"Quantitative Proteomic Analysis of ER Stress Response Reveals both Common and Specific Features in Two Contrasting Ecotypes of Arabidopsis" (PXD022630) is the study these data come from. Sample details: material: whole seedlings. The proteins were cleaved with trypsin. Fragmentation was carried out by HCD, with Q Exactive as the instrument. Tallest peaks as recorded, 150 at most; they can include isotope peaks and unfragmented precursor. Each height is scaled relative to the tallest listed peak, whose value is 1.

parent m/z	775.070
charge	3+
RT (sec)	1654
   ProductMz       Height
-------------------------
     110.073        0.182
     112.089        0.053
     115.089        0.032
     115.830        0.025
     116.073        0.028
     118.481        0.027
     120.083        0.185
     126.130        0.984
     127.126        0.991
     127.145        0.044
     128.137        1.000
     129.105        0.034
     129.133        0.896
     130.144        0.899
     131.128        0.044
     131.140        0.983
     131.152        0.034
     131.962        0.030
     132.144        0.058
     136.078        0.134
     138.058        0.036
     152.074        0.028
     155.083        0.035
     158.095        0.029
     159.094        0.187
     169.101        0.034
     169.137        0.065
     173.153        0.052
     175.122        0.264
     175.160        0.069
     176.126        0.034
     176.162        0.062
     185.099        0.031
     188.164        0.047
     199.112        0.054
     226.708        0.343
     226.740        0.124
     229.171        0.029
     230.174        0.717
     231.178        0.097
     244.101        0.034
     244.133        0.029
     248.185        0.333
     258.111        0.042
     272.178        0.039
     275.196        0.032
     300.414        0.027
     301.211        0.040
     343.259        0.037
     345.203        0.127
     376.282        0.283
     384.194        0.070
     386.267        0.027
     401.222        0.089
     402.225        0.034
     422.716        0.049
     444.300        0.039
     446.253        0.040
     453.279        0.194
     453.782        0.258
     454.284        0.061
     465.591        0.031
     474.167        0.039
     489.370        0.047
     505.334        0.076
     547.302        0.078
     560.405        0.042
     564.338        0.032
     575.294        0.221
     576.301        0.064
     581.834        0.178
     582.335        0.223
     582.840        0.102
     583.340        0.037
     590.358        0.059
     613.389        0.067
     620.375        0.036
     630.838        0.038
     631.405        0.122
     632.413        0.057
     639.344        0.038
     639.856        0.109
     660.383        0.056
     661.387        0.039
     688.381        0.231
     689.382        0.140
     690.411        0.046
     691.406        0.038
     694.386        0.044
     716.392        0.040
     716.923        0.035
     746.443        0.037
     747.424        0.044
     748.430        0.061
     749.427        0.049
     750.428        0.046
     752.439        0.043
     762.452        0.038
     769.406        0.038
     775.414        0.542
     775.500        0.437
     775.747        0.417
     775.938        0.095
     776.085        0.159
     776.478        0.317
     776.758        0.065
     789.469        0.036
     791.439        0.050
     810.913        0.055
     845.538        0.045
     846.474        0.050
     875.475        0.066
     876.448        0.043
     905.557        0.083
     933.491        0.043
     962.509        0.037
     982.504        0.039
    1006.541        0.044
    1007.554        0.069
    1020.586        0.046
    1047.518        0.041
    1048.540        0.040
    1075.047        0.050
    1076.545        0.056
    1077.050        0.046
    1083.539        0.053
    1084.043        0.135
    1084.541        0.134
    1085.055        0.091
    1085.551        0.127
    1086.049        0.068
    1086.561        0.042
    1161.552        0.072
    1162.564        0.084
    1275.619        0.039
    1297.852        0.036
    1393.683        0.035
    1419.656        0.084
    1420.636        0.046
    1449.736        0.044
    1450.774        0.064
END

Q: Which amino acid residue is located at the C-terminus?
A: R, arginine.

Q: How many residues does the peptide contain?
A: A total of 16 residues.

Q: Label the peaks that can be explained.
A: {"112.089": "imm(R-NH3)", "120.083": "imm(F)", "126.130": "reporter", "127.126": "reporter", "128.137": "reporter", "129.133": "reporter", "130.144": "reporter", "131.140": "reporter", "131.152": "reporter", "132.144": "reporter isotope", "158.095": "y1-NH3", "159.094": "imm(W)", "175.122": "y1", "176.126": "y1 isotope", "230.174": "intact tag", "231.178": "intact tag isotope", "258.111": "int(DAA)", "345.203": "b1", "384.194": "y3-NH3", "401.222": "y3", "402.225": "y3 isotope", "446.253": "b2", "453.279": "y5++", "474.167": "int(WGDD)", "547.302": "a3", "575.294": "b3", "576.301": "b3 isotope", "581.834": "y8++", "582.335": "y8++ isotope", "582.840": "y8++ 2nd isotope", "583.340": "y8++ 3rd isotope", "620.375": "int(DFK[+229.1629])", "630.838": "y9-NH3++", "639.344": "y9++", "660.383": "a4", "661.387": "a4 isotope", "688.381": "b4", "689.382": "b4 isotope", "691.406": "int(ADFK[+229.1629])", "769.406": "precursor-NH3+++", "905.557": "y5", "1020.586": "y6", "1075.047": "b15++", "1161.552": "b8", "1162.564": "b8 isotope", "1449.736": "y11"}

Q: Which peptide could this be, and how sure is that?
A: [+229.1629]-DTELWGDDAADFK[+229.1629]PER
Probability: 0.99
Runners-up: n/a

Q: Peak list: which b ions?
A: b1, b2, b3, b4, b8 and b15.

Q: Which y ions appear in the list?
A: y1, y3, y5, y6, y8, y9 and y11.

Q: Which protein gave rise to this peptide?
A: (thale cress) hypothetical protein (AT9943_LOCUS11040, A0A7G2EQ69), residues 430 to 445 (other genes whose proteins hold it: 4).

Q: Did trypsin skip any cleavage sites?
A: No missed cleavages.